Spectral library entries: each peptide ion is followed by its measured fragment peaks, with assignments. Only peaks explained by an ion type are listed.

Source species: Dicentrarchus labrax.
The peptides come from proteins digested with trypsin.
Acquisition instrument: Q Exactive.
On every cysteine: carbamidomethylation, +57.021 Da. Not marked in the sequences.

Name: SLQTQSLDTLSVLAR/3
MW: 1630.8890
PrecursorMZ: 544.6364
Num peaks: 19
158.093 83 y1-NH3
173.129 999 a2
175.119 483 y1
183.113 84 b2-H2O
201.123 455 b2
229.130 97 y2-NH3
246.156 135 y2
312.156 81 b3-NH3
317.146 76 TQS internal
330.166 81 LDT internal
342.214 107 y3-NH3
359.240 362 y3
412.220 109 b4-H2O
458.309 350 y4
658.425 210 y6
759.471 173 y7
856.489 124 y8-H2O
874.496 276 y8
1056.607 88 y10-H2O
ID confidence: 99%

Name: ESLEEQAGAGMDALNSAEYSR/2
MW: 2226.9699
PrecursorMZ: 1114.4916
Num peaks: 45
173.129 86 SL-CO internal
175.119 147 y1
199.071 72 b2-H2O
201.124 51 SL internal
217.082 57 b2
240.098 130 EQ-H2O internal
241.082 216 EE-H2O internal
243.134 222 LE internal
258.108 117 EQ internal
259.092 168 EE internal
262.151 168 y2
299.172 119 ALN internal
312.155 200 b3-H2O
330.166 121 b3
369.141 171 EEQ-H2O internal
372.176 95 LEE internal
375.132 47 AGMD internal
387.151 93 EEQ internal
425.214 305 y3
441.199 161 b4-H2O
458.185 50 EEQA internal
459.207 105 b4
554.257 179 y4
570.239 112 b5-H2O
625.294 113 y5
698.297 114 b6-H2O
712.324 210 y6
769.335 94 b7-H2O
787.347 86 b7
809.343 48 y7-NH3
826.367 339 y7
939.456 202 y8
1010.491 554 y9
1125.521 329 y10
1256.556 188 y11
1296.563 80 y12-NH3
1313.579 777 y12
1384.624 266 y13
1424.602 58 y14-NH3
1441.636 999 y14
1512.676 506 y15
1623.704 112 y16-NH3
1640.735 174 y16
1769.770 63 y17
1770.767 93 y17 isotope
ID confidence: 99%

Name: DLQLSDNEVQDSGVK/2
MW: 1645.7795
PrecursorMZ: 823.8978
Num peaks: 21
129.102 249 y1-H2O
130.086 152 y1-NH3
147.113 197 y1
201.123 999 a2
214.154 84 LQ-CO internal
229.118 662 b2
242.150 171 LQ internal
244.093 58 NE internal
329.181 73 a3
339.167 67 b3-H2O
357.177 570 b3
390.234 264 y4
470.260 108 b4
505.262 218 y5
615.307 80 y6-H2O
633.319 296 y6
861.429 127 y8
975.470 210 y9
1090.497 201 y10
1177.532 593 y11
1290.622 280 y12
ID confidence: 99%

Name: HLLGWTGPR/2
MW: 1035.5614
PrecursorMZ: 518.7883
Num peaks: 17
74.061 53 immonium T
86.097 573 immonium L/I
110.072 999 immonium H
155.081 41 GP internal
175.119 110 y1
223.155 834 a2
251.150 678 b2
255.145 40 y2-NH3
312.166 60 y3-NH3
346.223 237 b3-H2O
364.234 45 b3
413.214 34 y4-NH3
430.241 39 y4
616.320 34 y5
673.341 255 y6
786.425 552 y7
899.509 166 y8
ID confidence: 99%

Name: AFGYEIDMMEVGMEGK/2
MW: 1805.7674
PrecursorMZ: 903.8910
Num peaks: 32
129.102 228 y1-H2O
130.086 147 y1-NH3
136.076 999 immonium Y
147.113 116 y1
191.118 846 a2
193.097 590 GY-CO internal
204.134 418 y2
219.113 548 b2
221.092 430 GY internal
261.090 122 ME internal
276.134 630 b3
293.113 258 YE internal
315.166 360 y3-H2O
333.176 336 y3
350.134 344 GYE internal
360.156 125 IDM internal
411.202 278 a4
432.186 85 y8-NH3 2+
439.197 106 b4
464.217 269 y4
507.159 145 DMME internal
521.239 801 y5
540.244 148 a5
568.240 129 b5
620.308 557 y6
749.346 383 y7
880.388 425 y8
1011.430 387 y9
1126.457 824 y10
1239.545 432 y11
1368.584 360 y12
1588.668 182 y14
ID confidence: 99%